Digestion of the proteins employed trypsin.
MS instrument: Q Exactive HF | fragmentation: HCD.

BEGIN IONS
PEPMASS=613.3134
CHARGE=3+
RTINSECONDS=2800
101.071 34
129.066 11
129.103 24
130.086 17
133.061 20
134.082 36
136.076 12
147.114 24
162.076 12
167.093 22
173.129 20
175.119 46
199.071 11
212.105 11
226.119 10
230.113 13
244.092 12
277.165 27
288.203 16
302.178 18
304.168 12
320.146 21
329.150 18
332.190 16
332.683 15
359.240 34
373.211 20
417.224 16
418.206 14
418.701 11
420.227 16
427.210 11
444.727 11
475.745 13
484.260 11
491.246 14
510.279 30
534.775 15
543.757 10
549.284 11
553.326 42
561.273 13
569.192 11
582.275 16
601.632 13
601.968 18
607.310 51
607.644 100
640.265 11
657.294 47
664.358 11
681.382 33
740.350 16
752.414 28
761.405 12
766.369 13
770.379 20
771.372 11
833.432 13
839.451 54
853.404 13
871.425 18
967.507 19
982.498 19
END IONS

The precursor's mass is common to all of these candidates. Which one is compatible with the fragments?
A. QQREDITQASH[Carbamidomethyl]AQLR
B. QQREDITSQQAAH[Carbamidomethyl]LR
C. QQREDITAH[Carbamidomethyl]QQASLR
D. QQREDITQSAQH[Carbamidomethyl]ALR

Answer: D
A count of matched b and y ions gives 12 for A, 13 for B, 9 for C and 18 for D.

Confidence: strong
Fragment matches:
607.644  parent-NH3 3+
839.451  y7
607.310  parent-H2O 3+
657.294  b5
175.119  y1
553.326  y4
101.071  a1
359.240  y3
681.382  y5
752.414  y6
277.165  y4 2+
320.146  b5-H2O 2+
770.379  b6
967.507  y8
329.150  b5 2+
871.425  b7
740.350  b12 2+
420.227  y7 2+
288.203  y2
332.683  y5-NH3 2+
534.775  y9 2+
491.246  b8-H2O 2+
230.113  int TQ
475.745  y8-NH3 2+
853.404  b7-H2O
484.260  y8 2+
640.265  b5-NH3
664.358  y5-NH3
212.105  int TQ-H2O
427.210  b7-H2O 2+
543.757  b9 2+